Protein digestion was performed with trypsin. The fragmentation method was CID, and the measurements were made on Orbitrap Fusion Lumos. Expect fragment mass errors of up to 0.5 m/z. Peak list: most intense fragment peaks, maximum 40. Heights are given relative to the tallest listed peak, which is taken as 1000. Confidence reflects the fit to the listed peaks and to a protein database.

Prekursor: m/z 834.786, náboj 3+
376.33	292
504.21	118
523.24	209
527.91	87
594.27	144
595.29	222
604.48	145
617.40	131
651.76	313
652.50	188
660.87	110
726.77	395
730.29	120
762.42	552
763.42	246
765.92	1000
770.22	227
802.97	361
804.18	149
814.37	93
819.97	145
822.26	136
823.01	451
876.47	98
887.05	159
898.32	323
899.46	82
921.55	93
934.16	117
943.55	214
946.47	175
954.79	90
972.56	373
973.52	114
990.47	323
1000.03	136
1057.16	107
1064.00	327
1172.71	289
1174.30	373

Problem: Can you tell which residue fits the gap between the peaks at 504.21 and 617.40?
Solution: The gap equals 113.19 and corresponds to leucine or isoleucine (L/I), which has a residue mass of 113.08.

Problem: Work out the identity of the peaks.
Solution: y1+ +K[TMT6plex] 376.33; y2+ +Q 504.21; y3+ +L 617.40; y4+ +L 730.29; y6+ +IE 972.56; y11++ 802.97; y13++ +FD 934.16; y15++ +FV 1057.16; b5+ 898.32; b6++ +R 527.91; b10++ 765.92; b11++ +I 822.26; b12++ +E 887.05; b13++ +L 943.55; b14++ +L 1000.03; b15++ +Q 1064.00; b5+ M+1 899.46; y6+ M+1 973.52

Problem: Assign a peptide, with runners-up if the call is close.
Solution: [TMT6plex]-C[Carbamidomethyl]FVFDRPTYDIELLQK[TMT6plex] - very strong, 99%

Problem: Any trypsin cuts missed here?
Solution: No missed cleavages.

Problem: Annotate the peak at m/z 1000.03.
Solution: m/z 1000.03 is due to b14++, that is, the first 14 residues (CFVFDRPTYDIELL), charge 2+.

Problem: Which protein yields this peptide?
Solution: Predicted gene, EG634650 (Gbp11, Q2TA93), residues 231 to 246.